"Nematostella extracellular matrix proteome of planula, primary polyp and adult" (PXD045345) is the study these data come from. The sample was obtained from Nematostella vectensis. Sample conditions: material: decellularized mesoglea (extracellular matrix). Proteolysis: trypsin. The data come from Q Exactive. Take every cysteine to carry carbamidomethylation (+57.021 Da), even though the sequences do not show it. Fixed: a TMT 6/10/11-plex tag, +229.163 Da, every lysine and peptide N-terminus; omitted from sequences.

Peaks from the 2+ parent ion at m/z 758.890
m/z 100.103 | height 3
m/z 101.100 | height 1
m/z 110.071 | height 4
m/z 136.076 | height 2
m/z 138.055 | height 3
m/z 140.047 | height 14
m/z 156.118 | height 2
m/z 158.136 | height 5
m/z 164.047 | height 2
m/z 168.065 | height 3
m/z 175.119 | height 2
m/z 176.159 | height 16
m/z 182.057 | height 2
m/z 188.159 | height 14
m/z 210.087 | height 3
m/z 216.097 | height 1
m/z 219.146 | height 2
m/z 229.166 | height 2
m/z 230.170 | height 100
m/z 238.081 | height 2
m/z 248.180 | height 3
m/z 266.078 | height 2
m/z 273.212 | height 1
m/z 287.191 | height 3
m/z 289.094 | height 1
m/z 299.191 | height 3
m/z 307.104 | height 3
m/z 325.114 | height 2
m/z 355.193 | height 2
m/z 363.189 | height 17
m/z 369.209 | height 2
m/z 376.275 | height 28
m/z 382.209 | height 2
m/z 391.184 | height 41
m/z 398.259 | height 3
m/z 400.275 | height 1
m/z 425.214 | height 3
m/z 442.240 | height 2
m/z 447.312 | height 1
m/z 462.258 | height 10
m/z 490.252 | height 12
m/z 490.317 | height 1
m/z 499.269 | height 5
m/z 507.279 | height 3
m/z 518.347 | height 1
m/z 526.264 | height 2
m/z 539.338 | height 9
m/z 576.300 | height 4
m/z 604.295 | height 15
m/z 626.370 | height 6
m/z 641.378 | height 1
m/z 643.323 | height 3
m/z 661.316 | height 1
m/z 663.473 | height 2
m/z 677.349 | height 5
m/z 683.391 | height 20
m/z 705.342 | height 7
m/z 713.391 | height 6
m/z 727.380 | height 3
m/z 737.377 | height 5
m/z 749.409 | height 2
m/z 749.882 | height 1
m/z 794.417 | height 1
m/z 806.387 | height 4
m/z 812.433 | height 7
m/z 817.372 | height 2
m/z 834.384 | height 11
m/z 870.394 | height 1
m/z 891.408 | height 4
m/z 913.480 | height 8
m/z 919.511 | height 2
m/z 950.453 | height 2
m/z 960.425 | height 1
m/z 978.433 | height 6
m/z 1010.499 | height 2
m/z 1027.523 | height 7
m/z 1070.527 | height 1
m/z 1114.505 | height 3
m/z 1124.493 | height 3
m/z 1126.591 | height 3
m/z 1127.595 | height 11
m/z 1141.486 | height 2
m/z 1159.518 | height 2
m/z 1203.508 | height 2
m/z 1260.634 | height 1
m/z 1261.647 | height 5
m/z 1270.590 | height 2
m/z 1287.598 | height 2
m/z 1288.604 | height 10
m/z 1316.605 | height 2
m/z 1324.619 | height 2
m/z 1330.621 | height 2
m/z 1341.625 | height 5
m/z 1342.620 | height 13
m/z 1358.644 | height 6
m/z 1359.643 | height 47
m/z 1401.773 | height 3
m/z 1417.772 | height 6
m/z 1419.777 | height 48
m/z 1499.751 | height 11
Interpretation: unassigned
Measured neutral mass: 1515.765 Da